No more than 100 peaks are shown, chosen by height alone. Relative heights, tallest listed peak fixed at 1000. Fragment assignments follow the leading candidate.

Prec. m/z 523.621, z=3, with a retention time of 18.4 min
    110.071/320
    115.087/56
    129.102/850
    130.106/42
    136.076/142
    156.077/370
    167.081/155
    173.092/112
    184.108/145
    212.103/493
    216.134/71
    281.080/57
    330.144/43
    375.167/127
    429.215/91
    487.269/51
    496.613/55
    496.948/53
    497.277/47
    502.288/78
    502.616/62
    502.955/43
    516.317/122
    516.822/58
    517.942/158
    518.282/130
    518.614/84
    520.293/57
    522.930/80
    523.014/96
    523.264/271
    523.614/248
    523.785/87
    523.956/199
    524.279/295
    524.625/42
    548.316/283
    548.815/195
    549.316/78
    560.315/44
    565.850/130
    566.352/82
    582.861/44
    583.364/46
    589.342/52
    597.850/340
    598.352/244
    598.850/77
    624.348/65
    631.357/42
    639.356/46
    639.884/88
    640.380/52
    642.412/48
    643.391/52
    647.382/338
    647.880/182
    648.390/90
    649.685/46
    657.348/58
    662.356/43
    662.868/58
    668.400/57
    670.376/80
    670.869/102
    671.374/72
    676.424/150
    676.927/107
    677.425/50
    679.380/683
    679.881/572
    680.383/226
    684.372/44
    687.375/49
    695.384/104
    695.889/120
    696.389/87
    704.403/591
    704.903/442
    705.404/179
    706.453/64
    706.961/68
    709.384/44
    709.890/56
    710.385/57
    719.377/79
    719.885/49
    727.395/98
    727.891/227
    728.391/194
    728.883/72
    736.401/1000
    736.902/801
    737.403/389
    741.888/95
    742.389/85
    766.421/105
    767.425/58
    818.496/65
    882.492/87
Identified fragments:
520.293 → y4
657.348 → y5 +H
882.492 → y7 +PK
548.316 → y9^2 +GR
597.850 → y10^2 +V
679.380 → y11^2 +Y
736.401 → y12^2 +N
212.103 → b2 +PN
375.167 → b3 +Y
818.496 → y7-64
516.317 → y9-64^2
565.850 → y10-64^2
589.342 → y10-17^2
647.382 → y11-64^2
670.869 → y11-17^2
704.403 → y12-64^2
727.891 → y12-17^2
184.108 → a2
502.288 → precursor-64^3
517.942 → precursor-17^3
110.071 → imm H
136.076 → imm Y
516.822 → y9-64^2 isotope
548.815 → y9^2 isotope
549.316 → y9^2 2nd isotope
566.352 → y10-64^2 isotope
598.352 → y10^2 isotope
598.850 → y10^2 2nd isotope
647.880 → y11-64^2 isotope
671.374 → y11-17^2 isotope
679.881 → y11^2 isotope
680.383 → y11^2 2nd isotope
704.903 → y12-64^2 isotope
705.404 → y12-64^2 2nd isotope
728.391 → y12-17^2 isotope
736.902 → y12^2 isotope
737.403 → y12^2 2nd isotope
Ranked matches:
1. PNYVGRPKHVRVM(ox), 99%
Mods: oxidation on M13
Elemental formula: C69H113N23O17S
Monoisotopic mass: 1567.8406 Da
Share of listed intensity explained: 60%
Bond coverage: 7 of 12
Source protein: Alpha-centractin (ACTR1A, P61163)
Protein positions: 36-48
Taxon: Homo sapiens
Precursor neutral mass: 1567.841 Da
Order not shown by the fragments: G5-R6, P7-K8, V10-M13

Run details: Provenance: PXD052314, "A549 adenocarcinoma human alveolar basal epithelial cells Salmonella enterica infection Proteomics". Species in the dataset: Escherichia coli and Homo sapiens. Conditions of this sample: strain: A549; material: cells. The analysis was done without digesting the sample with a protease. Acquisition details: instrument Orbitrap Exploris 480, fragmentation HCD.